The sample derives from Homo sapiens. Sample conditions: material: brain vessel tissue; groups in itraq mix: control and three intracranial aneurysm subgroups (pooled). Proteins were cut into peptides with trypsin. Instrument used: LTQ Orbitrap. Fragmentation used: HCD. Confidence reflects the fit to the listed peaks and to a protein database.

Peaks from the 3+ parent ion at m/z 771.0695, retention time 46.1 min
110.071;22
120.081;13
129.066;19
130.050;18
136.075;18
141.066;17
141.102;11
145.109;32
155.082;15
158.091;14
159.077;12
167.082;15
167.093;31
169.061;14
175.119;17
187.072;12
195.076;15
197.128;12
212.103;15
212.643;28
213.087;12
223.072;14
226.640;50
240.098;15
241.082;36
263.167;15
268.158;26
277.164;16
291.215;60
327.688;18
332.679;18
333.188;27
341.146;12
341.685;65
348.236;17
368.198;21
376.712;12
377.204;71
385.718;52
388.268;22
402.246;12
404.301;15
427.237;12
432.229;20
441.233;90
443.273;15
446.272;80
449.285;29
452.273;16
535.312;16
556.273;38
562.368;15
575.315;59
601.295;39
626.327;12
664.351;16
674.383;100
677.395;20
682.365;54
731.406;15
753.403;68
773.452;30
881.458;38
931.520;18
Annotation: imm(H) at 110.071, int. GT-H2O at 141.066, tag ion at 145.109, y1-NH3 at 158.091, int. GT at 159.077, int. EG-H2O at 169.061, y1 at 175.119, int. EG at 187.072, b2^2 at 226.640, b3-H2O^2 at 268.158, b3^2 at 277.164, b4-H2O^2 at 332.679, y3 at 333.188, b4^2 at 341.685, b5-H2O^2 at 368.198, b5^2 at 377.204, b6-H2O^2 at 432.229, b6^2 at 441.233, y4 at 446.272, b2 at 452.273, b3-H2O at 535.312, y5 at 575.315, b9^2 at 626.327, b4-H2O at 664.351, y6 at 674.383, b4 at 682.365, b5 at 753.403, y7 at 773.452, b6 at 881.458, y9 at 931.520
ID: [iTRAQ4plex]-LH[Carbamidomethyl]TEAQIQEEGTVVELTGR
Assignment confidence: 75%
Other candidates: other 25%
Observed mass: 2310.187 Da